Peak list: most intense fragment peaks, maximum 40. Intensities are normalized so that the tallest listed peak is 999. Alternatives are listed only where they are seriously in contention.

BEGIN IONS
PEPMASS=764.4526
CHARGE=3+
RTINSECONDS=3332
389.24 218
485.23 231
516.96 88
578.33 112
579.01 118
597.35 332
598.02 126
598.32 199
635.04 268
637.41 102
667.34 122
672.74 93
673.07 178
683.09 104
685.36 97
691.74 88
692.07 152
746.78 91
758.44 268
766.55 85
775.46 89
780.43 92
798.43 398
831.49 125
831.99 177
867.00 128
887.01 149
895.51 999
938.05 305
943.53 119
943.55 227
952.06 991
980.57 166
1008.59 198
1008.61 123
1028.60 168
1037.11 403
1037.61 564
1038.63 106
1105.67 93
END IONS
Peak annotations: 389.24 y4, 485.23 b4, 598.32 b5, 685.36 b6, 798.43 b7, 831.49 b16(2+), 867.00 b17(2+), 895.51 b18(2+), 952.06 b19(2+), 1008.59 b20(2+), 1037.11 b21(2+), 667.34 b6-H2O, 780.43 b7-H2O, 887.01 b18-NH3(2+), 943.53 b19-NH3(2+), 1028.60 b21-NH3(2+), 758.44 prec-H2O(3+), 831.99 b16(2+)+i, 1037.61 b21(2+)+i
Possible sequences:
1. [+42.0106]-ADKQISLPAKLINGGIAGLIGVT 0.90
Formula: C103H179N27O31
Monoisotopic mass: 2290.3260 Da
Protein match: Mitochondrial glutamate carrier 1 (Slc25a22, Q9D6M3)
Organism: Mus musculus
Neutral mass: 2290.336 Da
Residues the ladder does not order: A1-Q4, P8-I16, V22-T23

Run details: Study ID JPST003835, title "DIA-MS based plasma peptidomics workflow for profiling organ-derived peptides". Species: Mus musculus. Sample details: material: hippocampus; extract: endogenous peptide extract. Enzyme field: none; sample not digested. What were the spectra measured on? timsTOF HT.